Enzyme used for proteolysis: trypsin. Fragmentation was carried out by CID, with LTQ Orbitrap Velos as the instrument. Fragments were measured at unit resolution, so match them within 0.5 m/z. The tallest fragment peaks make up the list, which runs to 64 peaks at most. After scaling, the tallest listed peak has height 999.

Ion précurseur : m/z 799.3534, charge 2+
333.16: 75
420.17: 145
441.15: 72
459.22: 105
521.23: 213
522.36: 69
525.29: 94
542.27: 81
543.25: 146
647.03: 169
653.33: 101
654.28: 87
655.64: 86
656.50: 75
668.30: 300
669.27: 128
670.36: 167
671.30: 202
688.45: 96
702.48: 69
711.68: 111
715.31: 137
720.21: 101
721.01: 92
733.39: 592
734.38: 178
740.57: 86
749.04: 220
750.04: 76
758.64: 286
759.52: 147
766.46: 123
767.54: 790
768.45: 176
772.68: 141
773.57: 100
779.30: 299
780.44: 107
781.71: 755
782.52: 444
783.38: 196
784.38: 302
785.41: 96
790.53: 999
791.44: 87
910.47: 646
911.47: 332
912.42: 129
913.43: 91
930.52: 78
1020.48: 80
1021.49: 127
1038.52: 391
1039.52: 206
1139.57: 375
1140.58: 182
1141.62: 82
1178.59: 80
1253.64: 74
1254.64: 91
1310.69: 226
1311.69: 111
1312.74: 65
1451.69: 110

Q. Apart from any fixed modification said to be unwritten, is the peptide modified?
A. Yes. To report: oxidation on M10.

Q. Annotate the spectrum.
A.
* 790.53 = p-H2O++
* 910.47 = y8+
* 1038.52 = y9+
* 1139.57 = y10+
* 911.47 = y8+ isotope
* 784.38 = b8-NH3+
* 668.30 = y6+
* 1310.69 = y12+
* 749.04 = y14++
* 521.23 = y5+
* 1039.52 = y9+ isotope
* 671.30 = b7-NH3+
* 1140.58 = y10+ isotope
* 670.36 = b7-H2O+
* 543.25 = b6-NH3+
* 420.17 = y4+
* 669.27 = y6+ isotope
* 1021.49 = y9-NH3+
* 1311.69 = y12+ isotope
* 1451.69 = b14+
* 459.22 = b5+
* 785.41 = b8-NH3+ isotope
* 688.45 = b7+
* 542.27 = b6-H2O+
* 1020.48 = y9-H2O+
* 1178.59 = b11+
* 930.52 = b9+
* 333.16 = y3+
* 1253.64 = y11+
* 441.15 = b5-H2O+
* 522.36 = y5+ isotope

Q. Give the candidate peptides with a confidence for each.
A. TGEGNTQIEM(+15.99)TSADK
Confidence: 99%